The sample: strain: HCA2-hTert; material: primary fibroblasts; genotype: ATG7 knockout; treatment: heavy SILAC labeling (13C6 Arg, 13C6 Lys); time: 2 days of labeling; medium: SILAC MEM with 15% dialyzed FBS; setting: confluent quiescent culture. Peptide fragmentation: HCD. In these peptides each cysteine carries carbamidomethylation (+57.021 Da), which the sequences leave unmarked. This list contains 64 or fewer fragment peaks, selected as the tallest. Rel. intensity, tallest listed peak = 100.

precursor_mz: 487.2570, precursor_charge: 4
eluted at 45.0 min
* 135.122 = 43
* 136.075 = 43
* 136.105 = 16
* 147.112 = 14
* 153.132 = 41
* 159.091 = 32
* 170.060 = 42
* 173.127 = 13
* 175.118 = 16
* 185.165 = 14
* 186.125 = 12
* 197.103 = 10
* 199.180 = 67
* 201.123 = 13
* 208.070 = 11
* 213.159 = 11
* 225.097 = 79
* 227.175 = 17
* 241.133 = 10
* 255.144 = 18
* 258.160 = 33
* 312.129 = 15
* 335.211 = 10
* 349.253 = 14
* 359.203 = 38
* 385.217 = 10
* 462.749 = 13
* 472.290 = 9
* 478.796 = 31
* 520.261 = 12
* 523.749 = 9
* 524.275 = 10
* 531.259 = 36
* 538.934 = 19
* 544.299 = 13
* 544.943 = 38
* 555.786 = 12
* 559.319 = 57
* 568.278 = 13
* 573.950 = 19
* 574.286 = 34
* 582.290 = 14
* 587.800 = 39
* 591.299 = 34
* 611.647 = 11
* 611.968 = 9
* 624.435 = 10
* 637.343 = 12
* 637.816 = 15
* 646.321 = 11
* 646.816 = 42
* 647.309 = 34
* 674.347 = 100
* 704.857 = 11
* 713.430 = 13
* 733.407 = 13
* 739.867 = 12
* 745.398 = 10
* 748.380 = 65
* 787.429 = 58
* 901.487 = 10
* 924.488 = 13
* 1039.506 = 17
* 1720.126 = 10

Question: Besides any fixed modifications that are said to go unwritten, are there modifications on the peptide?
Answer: None to report.

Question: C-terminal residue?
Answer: Arginine, symbol R.

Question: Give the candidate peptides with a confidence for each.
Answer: LLSHSVQAADHLDSISPR
Match probability: 99%
Not ruled out: none found

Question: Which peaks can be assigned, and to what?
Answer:
* 173.127 = int LS-CO
* 175.118 = y1
* 197.103 = int SH-CO
* 199.180 = a2
* 201.123 = int LS
* 225.097 = int SH
* 227.175 = b2
* 255.144 = y2-NH3
* 312.129 = int SHS
* 359.203 = y3
* 385.217 = y7-H2O²⁺
* 462.749 = y8²⁺
* 472.290 = y4
* 520.261 = y9²⁺
* 544.943 = y15³⁺
* 555.786 = y10²⁺
* 559.319 = y5
* 573.950 = y16³⁺
* 574.286 = y16³⁺ 13C
* 582.290 = y11-H2O²⁺
* 591.299 = y11²⁺
* 611.647 = y17³⁺
* 646.321 = y12-H2O²⁺
* 646.816 = y12-NH3²⁺
* 674.347 = y6
* 704.857 = y13²⁺
* 739.867 = y14-NH3²⁺
* 748.380 = y14²⁺
* 787.429 = y7
* 924.488 = y8
* 1039.506 = y9

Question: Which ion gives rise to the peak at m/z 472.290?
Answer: At m/z 472.290: y4, corresponding to the last 4 residues (ISPR), charge 1+.

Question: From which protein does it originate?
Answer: Uncharacterized protein FLJ45252 (Q6ZSR9), residues 231 to 248.